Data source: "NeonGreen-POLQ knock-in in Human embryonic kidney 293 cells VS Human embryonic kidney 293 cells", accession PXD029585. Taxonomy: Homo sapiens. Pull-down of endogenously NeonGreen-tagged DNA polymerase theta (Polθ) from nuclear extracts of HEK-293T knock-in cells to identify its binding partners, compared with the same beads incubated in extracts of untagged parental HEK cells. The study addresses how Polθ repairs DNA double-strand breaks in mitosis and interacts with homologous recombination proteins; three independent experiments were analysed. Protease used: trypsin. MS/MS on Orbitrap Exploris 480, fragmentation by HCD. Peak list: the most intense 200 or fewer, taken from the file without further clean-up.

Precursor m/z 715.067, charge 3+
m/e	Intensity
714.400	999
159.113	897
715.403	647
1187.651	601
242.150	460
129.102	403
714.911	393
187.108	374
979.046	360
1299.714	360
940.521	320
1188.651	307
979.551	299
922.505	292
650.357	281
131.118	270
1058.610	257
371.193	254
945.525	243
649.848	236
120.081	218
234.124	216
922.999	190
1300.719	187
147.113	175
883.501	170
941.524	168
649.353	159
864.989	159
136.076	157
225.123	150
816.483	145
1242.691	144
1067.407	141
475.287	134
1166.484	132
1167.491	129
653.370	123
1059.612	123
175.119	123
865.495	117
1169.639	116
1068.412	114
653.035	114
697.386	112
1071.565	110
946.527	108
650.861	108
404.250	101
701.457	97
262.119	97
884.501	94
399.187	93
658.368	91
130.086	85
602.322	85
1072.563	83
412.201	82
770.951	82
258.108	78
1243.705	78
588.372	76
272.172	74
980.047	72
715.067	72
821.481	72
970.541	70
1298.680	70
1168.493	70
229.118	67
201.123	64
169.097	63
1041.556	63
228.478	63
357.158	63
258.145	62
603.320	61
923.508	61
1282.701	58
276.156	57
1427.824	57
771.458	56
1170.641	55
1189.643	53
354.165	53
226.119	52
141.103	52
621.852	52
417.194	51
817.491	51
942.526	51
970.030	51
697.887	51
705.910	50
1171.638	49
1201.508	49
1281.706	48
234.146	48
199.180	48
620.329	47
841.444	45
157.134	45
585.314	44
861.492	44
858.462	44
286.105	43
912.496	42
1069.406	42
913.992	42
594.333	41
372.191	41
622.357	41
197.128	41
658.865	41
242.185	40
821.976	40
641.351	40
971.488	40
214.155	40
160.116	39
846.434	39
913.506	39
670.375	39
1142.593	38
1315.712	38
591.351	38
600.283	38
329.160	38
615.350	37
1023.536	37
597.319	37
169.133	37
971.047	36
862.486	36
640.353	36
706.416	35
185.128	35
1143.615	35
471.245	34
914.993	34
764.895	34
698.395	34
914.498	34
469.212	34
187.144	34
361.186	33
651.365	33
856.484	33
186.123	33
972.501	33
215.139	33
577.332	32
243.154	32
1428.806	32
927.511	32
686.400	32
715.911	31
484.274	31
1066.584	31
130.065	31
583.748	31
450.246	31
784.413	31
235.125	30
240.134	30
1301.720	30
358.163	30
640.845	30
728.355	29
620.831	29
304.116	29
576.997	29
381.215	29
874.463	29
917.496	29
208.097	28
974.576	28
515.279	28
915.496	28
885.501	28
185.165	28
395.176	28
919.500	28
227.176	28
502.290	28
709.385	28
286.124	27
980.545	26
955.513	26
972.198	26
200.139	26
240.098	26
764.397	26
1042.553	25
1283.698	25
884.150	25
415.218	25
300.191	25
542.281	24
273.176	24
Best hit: SVLDSTLKGPGNLNRPIFSK
P(correct): 0.99
Other candidates: nothing close
Mods: none
Theoretical neutral mass: 2142.1797 Da
Matched intensity: 37%
Cleavages seen: 14 of 19
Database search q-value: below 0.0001
Taxon: Homo sapiens
Observed mass: 2142.179 Da
Residues whose order the peaks leave open: S1-V2, P10-N12, N14-R15, P16-I17
Peak assignments:
- imm F, 120.081
- y1-H2O, 129.102
- y1-NH3, 130.086
- y1, 147.113
- a2, 159.113
- a2 isotope, 160.116
- b2-H2O, 169.097
- b2, 187.108
- y2, 234.146
- internal-DST-H2O, 286.105
- b3, 300.191
- internal-DST, 304.116
- y3, 381.215
- b4, 415.218
- b12++, 585.314
- y5, 591.351
- y11++, 621.852
- y11++ isotope, 622.357
- y12-H2O++, 641.351
- y12++, 650.357
- y12++ isotope, 650.861
- y12++ 2nd isotope, 651.365
- y18+++, 653.035
- y18+++ isotope, 653.370
- prec-NH3+++, 709.385
- prec+++, 715.067
- y14++, 770.951
- y14++ isotope, 771.458
- y15++, 821.481
- y15++ isotope, 821.976
- y16-NH3++, 856.484
- y7, 861.492
- y16++, 864.989
- y16++ isotope, 865.495
- b9-H2O, 883.501
- b9-H2O isotope, 884.501
- b9-H2O 2nd isotope, 885.501
- y17-NH3++, 913.992
- y17-NH3++ isotope, 914.498
- y17-NH3++ 2nd isotope, 914.993
- y17-NH3++ 3rd isotope, 915.496
- y17++, 922.505
- y17++ isotope, 922.999
- y17++ 2nd isotope, 923.508
- b18++, 955.513
- y18-H2O++, 970.030
- y18-NH3++, 970.541
- y18-NH3++ isotope, 971.047
- y8, 974.576
- y18++, 979.046
- y18++ isotope, 979.551
- y18++ 2nd isotope, 980.047
- y18++ 3rd isotope, 980.545
- y11, 1242.691
- y11 isotope, 1243.705
- y12-H2O, 1281.706
- b13, 1282.701
- b13 isotope, 1283.698
- y12, 1299.714
- y12 isotope, 1300.719
- y12 2nd isotope, 1301.720
- y13, 1427.824
Further peaks fit a co-eluting peptide: MGPAMGPALGAGIER (2+, m/z 714.36): y1 175.119, b3 286.124, b4 357.158, y6 602.322, y10 940.521, y11 1071.565, y12 1142.593